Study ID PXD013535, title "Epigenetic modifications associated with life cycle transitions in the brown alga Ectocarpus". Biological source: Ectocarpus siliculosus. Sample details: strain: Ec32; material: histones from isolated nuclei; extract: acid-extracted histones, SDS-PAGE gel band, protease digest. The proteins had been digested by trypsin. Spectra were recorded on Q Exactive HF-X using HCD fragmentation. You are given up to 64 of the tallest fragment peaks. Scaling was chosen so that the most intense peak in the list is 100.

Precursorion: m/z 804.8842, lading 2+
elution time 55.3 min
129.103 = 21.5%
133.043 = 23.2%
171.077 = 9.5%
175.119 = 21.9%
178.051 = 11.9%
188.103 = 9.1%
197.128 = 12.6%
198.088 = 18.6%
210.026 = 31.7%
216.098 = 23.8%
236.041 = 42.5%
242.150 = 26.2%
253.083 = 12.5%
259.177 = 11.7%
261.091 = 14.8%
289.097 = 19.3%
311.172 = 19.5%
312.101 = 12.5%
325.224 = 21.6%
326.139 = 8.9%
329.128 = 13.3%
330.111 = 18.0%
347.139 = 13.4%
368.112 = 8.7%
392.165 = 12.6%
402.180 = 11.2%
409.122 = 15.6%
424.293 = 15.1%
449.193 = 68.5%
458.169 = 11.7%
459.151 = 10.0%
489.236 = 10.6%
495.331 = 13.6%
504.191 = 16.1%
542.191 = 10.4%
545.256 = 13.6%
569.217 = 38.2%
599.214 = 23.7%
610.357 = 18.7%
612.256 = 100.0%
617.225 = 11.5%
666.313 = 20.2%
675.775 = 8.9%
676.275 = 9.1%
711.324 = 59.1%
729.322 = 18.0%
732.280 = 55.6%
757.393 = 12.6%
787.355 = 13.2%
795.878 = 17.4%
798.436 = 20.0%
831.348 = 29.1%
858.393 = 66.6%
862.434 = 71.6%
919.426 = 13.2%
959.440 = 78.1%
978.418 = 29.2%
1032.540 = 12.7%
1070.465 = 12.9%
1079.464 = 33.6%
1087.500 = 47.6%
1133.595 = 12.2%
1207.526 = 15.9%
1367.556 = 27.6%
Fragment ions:
y2: 253.083
y3: 368.112
y6: 666.313
y8: 862.434
y10: 1032.540
y11: 1133.595
b2: 216.098
b3: 347.139
y8-CH4SO: 798.436
b2-H2O: 198.088
b3-H2O: 329.128
b3-NH3: 330.111
b4-H2O: 458.169
b4-NH3: 459.151
b6-NH3: 617.225
b7-H2O: 729.322
a2: 188.103
p-H2O++: 795.878
int(PVK): 325.224
int(PVKV): 424.293
int(PVKVA): 495.331
int(PVKVAD): 610.357
Proposed peptide: QSMETGLPVKVADM(ox)S
Estimated confidence: 99%
Other possibilities: none found
Mass error: +0.2 ppm
Share of listed intensity explained: 26%
Protein's organism: Ectocarpus siliculosus
Measured neutral mass: 1607.754 Da